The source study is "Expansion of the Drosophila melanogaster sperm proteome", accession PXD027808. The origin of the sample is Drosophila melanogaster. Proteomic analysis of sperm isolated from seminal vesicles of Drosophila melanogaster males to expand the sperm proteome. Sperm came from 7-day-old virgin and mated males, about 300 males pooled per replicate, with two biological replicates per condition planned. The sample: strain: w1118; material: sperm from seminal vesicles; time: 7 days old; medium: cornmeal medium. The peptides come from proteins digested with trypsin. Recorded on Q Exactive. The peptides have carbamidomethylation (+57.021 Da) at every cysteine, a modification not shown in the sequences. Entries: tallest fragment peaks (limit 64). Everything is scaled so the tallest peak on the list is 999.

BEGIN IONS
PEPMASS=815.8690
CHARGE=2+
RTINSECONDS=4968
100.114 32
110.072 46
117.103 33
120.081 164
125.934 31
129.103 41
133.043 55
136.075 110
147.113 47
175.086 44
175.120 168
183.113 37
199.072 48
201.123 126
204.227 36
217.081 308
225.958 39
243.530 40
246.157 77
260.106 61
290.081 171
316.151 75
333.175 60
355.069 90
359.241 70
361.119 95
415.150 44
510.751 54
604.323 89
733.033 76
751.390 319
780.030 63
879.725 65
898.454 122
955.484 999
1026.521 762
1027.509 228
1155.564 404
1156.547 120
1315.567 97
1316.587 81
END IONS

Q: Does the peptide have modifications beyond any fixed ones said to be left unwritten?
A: No, there is none to report.

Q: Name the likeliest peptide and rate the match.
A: TDVCEAGFFNMLAR
Confidence: confident

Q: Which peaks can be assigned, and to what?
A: y1 (175.120); y2 (246.157); y3 (359.241); y5 (604.323); y6 (751.390); y7 (898.454); y8 (955.484); y9 (1026.521); y10 (1155.564); b2 (217.081); b3 (316.151); b2-H2O (199.072); VC internal (260.106); CE internal (290.081); CEA internal (361.119); imm F (120.081); imm C(cam) (133.043)

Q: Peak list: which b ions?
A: b2 and b3.

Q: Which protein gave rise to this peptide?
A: Terribly reduced optic lobes, isoform BD (trol, A0ACD4DAU3), residues 1654 to 1667.

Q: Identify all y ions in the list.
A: y1, y2, y3, y5, y6, y7, y8, y9 and y10.

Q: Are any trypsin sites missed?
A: Missed sites: 0.